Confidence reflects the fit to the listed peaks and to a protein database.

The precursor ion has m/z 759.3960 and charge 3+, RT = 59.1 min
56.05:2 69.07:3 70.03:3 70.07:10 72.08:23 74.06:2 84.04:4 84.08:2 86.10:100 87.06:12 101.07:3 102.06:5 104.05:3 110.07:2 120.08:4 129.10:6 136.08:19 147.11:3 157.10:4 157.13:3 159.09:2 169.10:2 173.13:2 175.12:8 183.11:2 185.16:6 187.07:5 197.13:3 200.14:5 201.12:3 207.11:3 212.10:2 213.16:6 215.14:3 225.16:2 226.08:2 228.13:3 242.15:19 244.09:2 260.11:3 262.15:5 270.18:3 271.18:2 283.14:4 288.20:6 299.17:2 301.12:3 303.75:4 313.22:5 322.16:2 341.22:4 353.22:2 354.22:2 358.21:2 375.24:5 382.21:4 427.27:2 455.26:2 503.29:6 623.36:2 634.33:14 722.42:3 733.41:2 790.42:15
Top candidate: AGLVGGPAVTSYGENIGVMQLSR
Estimated confidence: 99%
Mods: none | Theoretical neutral mass: 2275.1631 Da | Precursor error: +1.4 ppm | Intensity explained: 85% | Backbone bonds with an ion: 12 of 22 | Observed mass: 2275.166 Da | Peptide ends: one end was not made by the enzyme
Identified fragments:
70.07,immonium P
72.08,immonium V
74.06,immonium T
84.04,immonium E-H2O
86.10,immonium L/I
87.06,immonium N
101.07,a(2)
102.06,immonium E
104.05,immonium M
129.10,int(VG-CO)
136.08,immonium Y
157.10,int(VG)
169.10,int(PA)
173.13,int(VT-CO)
175.12,y(1)
183.11,int(VT-H2O)
185.16,int(LV-CO)
187.07,int(GE)
200.14,int(NI-CO)
201.12,int(VT)
212.10,int(GGP)
213.16,int(LV)
226.08,int(EN-H2O)
228.13,int(NI)
242.15,b(3)
244.09,int(EN)
260.11,int(MQ)
262.15,y(2)
270.18,int(GLV)
283.14,int(GGPA)
301.12,int(GEN)
313.22,a(4)
341.22,b(4)
358.21,y(3)-NH3
375.24,y(3)
427.27,a(6)
455.26,b(6)
503.29,y(4)
623.36,b(8)
634.33,y(5)
722.42,b(9)
733.41,y(6)
790.42,y(7)

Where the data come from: Organism: Fructobacillus tropaeoli. Sample details: strain: CRL 2034; material: cell-free extract; medium: MRSf; time: 24 h growth; extract: size-exclusion chromatography selenium peak fraction, trypsin digest. Digest: trypsin. MS2 spectra: HCD, acquired on Q Exactive HF.